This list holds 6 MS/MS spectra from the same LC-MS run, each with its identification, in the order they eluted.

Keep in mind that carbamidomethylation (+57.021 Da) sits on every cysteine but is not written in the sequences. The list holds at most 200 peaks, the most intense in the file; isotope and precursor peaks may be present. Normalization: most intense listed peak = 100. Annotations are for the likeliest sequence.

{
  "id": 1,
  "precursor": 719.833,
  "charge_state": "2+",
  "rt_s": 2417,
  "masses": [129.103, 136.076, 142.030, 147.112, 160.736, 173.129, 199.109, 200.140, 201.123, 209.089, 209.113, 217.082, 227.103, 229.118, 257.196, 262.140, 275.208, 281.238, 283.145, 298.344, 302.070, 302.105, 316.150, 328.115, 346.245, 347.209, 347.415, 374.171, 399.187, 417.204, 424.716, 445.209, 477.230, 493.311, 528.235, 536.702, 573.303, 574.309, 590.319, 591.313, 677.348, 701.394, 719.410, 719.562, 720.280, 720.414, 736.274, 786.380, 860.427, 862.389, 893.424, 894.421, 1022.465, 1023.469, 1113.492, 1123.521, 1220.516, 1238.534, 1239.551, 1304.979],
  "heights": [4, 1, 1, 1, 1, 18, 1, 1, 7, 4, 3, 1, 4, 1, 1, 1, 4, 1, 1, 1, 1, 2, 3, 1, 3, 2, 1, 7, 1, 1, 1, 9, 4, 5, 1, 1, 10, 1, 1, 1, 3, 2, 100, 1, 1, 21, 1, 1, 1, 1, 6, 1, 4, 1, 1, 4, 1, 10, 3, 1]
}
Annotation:
y1 +K 147.11
y2 +D 262.14
y4 +SQ 477.23
y5 +I 590.32
y6 +S 677.35
y8 +SE 893.42
y9 +E 1022.47
y10 +T 1123.52
y11 +D 1238.53
b2 +SI 201.12
b3 +D 316.15
b4 +T 417.20
y1-H2O 129.10
y11-H2O 1220.52
b4-H2O 399.19
b5-H2O 528.24
a2 173.13
int(DT) 217.08
int(ID) 229.12
y8 iso1 894.42
y9 iso1 1023.47
Peptide candidates:
1. SIDTESESISQDK, high, 99%
Cleavages seen: 9 of 12

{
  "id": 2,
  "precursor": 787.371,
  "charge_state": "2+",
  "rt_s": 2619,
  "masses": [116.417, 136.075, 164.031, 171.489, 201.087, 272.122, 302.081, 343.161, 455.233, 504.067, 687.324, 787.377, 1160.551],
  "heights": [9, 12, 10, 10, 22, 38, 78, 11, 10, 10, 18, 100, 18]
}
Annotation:
y9 1160.55
y12++ +AAA 687.32
b2 +AE 201.09
b3 +A 272.12
b4 +A 343.16
imm Y 136.08
Peptide candidates:
1. AEAAASYVKDEYEK, fairly high, 90%
Cleavages seen: 4 of 13

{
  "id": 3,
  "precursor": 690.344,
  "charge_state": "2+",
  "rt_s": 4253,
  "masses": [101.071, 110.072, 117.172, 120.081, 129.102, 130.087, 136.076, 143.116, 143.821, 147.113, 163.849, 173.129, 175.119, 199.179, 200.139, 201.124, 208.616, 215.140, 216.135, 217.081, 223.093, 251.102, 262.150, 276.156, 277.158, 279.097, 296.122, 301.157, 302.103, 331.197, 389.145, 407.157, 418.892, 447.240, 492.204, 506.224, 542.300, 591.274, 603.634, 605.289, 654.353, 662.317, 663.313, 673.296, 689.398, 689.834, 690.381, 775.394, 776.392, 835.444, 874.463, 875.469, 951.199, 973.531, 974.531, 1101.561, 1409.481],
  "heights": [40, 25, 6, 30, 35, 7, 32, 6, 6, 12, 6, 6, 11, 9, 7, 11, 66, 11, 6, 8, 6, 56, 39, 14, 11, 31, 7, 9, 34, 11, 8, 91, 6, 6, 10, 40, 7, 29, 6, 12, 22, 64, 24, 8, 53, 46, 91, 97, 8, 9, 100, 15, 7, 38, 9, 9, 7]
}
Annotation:
y1 +R 175.12
y2 +S 262.15
y4 +DD 492.20
y5 +V 591.27
y6 +A 662.32
y7 +I 775.39
y8 +V 874.46
y9 +V 973.53
b2 +DY 279.10
b3 +Q 407.16
b4 +V 506.22
b5 +V 605.29
y10-H2O++ 542.30
b3-H2O 389.15
a2 251.10
imm Q 101.07
imm Y 136.08
y7 iso1 776.39
y8 iso1 875.47
y9 iso1 974.53
Peptide candidates:
1. DYQVVIAVDDSR, high, 99%
Cleavages seen: 9 of 11

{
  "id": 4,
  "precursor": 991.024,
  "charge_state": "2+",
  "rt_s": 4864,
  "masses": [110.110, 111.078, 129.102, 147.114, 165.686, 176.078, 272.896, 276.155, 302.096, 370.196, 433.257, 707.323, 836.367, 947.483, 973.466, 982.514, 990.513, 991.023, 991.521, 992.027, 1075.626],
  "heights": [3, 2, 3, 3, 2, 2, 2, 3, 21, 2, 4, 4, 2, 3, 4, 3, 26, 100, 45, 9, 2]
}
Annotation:
y1 +K 147.11
y2 +E 276.16
y7 707.32
b3 +YLR 433.26
b9 1075.63
y1-H2O 129.10
parent-NH3++ 982.51
parent++ 991.02
parent++ iso1 991.52
parent++ iso2 992.03
Peptide candidates:
1. YLRPLFTALAQSGGTEEK, fairly high, 90%
Cleavages seen: 5 of 17

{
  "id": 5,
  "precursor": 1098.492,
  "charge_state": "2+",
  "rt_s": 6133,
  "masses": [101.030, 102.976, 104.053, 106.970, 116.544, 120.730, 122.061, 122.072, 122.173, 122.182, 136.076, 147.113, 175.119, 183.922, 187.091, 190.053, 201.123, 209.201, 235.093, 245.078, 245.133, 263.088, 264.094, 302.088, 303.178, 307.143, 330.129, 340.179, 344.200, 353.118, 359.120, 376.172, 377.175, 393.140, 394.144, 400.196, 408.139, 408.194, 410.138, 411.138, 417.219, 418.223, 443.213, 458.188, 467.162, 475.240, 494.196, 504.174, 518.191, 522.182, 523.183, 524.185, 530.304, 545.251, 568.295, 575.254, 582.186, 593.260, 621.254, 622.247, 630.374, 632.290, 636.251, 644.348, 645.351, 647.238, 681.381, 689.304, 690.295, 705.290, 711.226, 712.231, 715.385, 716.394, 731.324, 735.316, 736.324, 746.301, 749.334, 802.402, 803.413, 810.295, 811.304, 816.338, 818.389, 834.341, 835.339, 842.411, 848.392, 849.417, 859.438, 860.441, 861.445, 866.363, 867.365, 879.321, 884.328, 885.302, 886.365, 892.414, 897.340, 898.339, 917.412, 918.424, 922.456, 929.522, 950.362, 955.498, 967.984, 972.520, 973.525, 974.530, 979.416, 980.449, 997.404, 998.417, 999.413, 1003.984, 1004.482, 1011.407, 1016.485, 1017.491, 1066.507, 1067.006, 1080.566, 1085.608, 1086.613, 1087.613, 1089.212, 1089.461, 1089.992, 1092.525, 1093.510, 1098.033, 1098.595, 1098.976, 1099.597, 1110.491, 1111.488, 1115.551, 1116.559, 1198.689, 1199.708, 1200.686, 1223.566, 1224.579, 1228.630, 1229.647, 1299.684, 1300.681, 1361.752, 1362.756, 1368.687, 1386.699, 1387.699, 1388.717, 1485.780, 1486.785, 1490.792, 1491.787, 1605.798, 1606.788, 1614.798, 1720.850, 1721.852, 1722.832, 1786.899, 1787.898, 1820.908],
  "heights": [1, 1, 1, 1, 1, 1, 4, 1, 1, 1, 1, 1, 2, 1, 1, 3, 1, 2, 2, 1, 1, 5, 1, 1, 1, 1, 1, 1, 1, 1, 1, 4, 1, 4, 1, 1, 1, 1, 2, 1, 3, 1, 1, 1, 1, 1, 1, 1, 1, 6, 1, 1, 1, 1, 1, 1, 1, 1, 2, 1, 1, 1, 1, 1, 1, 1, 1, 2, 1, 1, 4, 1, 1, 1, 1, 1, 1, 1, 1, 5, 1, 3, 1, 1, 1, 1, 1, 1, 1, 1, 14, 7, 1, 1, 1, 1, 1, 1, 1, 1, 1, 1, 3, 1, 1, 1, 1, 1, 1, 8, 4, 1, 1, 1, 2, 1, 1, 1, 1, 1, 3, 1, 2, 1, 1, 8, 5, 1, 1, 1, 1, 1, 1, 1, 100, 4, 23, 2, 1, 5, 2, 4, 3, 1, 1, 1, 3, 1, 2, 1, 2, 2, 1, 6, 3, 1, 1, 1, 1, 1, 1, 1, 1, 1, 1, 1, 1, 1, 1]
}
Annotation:
y1 +K 147.11
y2 +C 307.14
y3 +T 408.19
y4 +H 545.25
y5 +S 632.29
y6 +G 689.30
y7 +L 802.40
y8 +D 917.41
y9 +V 1016.49
y10 +V 1115.55
y11 +I 1228.63
y12 +A 1299.68
y13 +S 1386.70
y14 +V 1485.78
y15 +E 1614.80
y17 +GD 1786.90
y18++ +G 922.46
y19++ +Y 1003.98
b1 +(+42.01)-M(+15.99) 190.05
b2 +Y 353.12
b3 +G 410.14
b4 +G 467.16
b5 +D 582.19
b6 +E 711.23
b7 +V 810.30
b8 +S 897.34
y13-H2O 1368.69
b5-CH4SO 518.19
b7-CH4SO 746.30
b8-H2O 879.32
b9-H2O 950.36
parent-CH4SO++ 1066.51
parent-NH3++ 1089.99
int(GGDE) 359.12
int(YGGD) 393.14
imm M 104.05
imm Y 136.08
int(YGGD) iso1 394.14
b3 iso1 411.14
b6 iso1 712.23
b7 iso1 811.30
y19++ iso1 1004.48
y9 iso1 1017.49
parent-CH4SO++ iso1 1067.01
y10 iso1 1116.56
y12 iso1 1300.68
y13 iso1 1387.70
y14 iso1 1486.79
y17 iso1 1787.90
Peptide candidates:
1. (+42.01)-M(+15.99)YGGDEVSAIVVDLGSHTCK, fairly high, 90%
Cleavages seen: 19 of 19
Another precursor seems to contribute: MMIVDDEYIIIGSANINQR, 2+, precursor 1098.05. Ions: y1 175.12, b2 263.09, y2 303.18, b3 376.17, y3 417.22, b4 475.24, y4 530.30, y5 644.35, y6 715.39, b7 834.34, y8 859.44, y9 972.52, b8 997.40, y10 1085.61, b9 1110.49, y11 1198.69, b10 1223.57, y12 1361.75, y13 1490.79, y15 1720.85

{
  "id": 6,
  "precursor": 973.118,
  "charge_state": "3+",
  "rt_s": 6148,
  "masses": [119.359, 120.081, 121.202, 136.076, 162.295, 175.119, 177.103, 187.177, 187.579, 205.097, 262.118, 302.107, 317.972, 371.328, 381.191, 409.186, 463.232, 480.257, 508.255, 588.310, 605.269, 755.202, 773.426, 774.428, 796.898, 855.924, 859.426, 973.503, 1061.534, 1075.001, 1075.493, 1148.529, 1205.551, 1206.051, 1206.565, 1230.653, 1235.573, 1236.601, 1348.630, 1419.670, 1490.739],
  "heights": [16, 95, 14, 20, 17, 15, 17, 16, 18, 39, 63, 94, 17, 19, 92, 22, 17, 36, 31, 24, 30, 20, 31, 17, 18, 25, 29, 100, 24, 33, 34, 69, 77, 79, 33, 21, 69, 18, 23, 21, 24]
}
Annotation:
y1 +R 175.12
y5 588.31
y7 +GK 773.43
y10 +EMD 1148.53
y11 +S 1235.57
y14 +AAI 1490.74
y21++ 1075.00
y23++ +NF 1205.55
b2 +GF 205.10
b3 +G 262.12
b4 +F 409.19
b5 +V 508.26
b6-NH3 605.27
a2 177.10
a4 381.19
a5 480.26
imm F 120.08
y7 iso1 774.43
y21++ iso1 1075.49
y23++ iso1 1206.05
Peptide candidates:
1. GFGFVNFNDEGAATAAISEMDGKELNGR, fairly high, 90%
Cleavages seen: 11 of 27

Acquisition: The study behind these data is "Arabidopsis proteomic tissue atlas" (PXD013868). Sampled organism(s): Arabidopsis thaliana. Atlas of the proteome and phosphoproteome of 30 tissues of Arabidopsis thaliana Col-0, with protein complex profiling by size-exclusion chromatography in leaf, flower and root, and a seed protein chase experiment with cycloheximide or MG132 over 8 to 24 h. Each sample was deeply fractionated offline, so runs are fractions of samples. Experimental condition: strain: Columbia-0; genotype: wild type. Peptides were produced with trypsin as the protease. Acquisition: HCD on Q Exactive HF.